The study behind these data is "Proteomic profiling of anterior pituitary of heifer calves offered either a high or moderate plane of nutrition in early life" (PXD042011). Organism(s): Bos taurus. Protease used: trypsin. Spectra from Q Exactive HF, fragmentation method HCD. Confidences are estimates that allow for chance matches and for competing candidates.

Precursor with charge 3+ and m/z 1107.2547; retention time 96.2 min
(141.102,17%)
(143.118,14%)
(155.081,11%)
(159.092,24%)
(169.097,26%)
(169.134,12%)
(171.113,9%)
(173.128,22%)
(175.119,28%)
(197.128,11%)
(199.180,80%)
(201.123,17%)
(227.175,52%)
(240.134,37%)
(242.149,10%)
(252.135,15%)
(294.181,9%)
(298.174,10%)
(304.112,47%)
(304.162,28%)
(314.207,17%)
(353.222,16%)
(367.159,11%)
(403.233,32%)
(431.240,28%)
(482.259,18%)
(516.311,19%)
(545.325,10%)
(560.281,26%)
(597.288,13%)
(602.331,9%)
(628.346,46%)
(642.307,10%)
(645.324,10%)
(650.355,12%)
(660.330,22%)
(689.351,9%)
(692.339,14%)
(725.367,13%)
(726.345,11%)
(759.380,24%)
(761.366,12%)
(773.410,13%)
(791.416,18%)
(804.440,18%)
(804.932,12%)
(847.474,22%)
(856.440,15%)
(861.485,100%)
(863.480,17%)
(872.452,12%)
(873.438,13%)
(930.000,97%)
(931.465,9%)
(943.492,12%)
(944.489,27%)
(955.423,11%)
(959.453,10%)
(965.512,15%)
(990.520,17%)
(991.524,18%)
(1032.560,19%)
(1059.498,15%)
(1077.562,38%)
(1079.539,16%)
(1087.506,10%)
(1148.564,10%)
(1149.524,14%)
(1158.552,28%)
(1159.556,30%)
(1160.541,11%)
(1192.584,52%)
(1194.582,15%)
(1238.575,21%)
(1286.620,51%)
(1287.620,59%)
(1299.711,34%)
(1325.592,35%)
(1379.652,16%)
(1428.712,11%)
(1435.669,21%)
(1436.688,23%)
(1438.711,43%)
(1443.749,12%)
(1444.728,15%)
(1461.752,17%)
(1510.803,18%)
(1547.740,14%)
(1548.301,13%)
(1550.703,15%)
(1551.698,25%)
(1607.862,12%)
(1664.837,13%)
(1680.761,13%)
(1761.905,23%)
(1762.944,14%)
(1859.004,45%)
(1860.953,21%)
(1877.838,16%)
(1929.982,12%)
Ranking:
- LLSSGSDLTLQFQAPPGPPNPGLGQGFVLHFK, good, 90%
Modifications: none
Elemental formula: C154H235N39O43
Calculated mass: 3318.7401 Da
Error: +0.7 ppm
Share of listed intensity explained: 28%
Bonds covered: 13 of 31
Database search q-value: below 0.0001
Protein match: Seizure 6-like protein 2 (SEZ6L2, Q29RN8)
Location: 605-636
Neutral mass: 3318.742 Da
Matched peaks:
* 199.180 = a2
* 227.175 = b2
* 252.135 = int. PPG
* 294.181 = y2
* 314.207 = b3
* 431.240 = y3
* 560.281 = int. PPGPPN
* 642.307 = b7-H2O
* 650.355 = y12^2
* 660.330 = b7
* 773.410 = b8
* 804.440 = y15^2
* 847.474 = y7
* 856.440 = b9-H2O
* 930.000 = y18^2
* 965.512 = y19^2
* 1032.560 = y9
* 1299.711 = y12
* 1443.749 = b14-H2O
* 1444.728 = b14-NH3
* 1461.752 = b14
* 1510.803 = y14
* 1607.862 = y15
* 1859.004 = y18
Likely co-fragmented peptide: TVC(+57.02)IYGHLDVQPAALEDGWDSEPFTLVER (3+), giving y1 175.119, b2 201.123, y2 304.162, y4 516.311, y7 861.485, y8 990.520, b9 1059.498, y9 1077.562, b10 1158.552, y10 1192.584, b11 1286.620, y13 1550.703